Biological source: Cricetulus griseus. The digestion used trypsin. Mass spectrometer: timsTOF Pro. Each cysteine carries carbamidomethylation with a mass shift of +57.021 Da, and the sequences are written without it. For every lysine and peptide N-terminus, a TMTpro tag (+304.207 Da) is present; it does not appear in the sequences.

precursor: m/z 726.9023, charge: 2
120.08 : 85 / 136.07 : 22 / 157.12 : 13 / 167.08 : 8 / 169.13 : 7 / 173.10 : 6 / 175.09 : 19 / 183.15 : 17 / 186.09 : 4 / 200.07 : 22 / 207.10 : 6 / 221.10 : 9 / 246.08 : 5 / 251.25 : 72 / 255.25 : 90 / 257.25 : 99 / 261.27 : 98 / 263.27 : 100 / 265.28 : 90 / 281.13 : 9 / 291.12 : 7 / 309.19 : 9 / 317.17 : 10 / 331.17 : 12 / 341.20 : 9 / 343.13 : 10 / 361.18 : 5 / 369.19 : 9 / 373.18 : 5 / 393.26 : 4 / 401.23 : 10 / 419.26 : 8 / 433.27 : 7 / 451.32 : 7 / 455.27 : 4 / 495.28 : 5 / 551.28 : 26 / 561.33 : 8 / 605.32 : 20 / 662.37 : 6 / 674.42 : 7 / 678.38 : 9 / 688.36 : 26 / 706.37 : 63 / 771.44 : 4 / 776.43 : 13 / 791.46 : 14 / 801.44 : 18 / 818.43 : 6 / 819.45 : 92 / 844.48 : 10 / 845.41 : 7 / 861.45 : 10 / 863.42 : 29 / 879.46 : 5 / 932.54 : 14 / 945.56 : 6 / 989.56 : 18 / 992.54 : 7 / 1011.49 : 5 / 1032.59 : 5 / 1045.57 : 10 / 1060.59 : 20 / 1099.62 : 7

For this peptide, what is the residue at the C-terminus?
Residue: phenylalanine (F).

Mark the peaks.
120.08 → Imm-F
605.32 → b3
688.36 → b4-H2O
706.37 → b4
791.46 → a5
801.44 → b5-H2O
819.45 → b5
932.54 → b6
989.56 → b7
1060.59 → b8

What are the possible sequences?
NGETLLGAINF
Confidence: 0.99
Competing matches: none close

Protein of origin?
Arfaptin-1 isoform X1 (Arfip1, A0A9J7F6V8), residues 227 to 237.

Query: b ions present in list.
b3, b4, b5, b6, b7 and b8.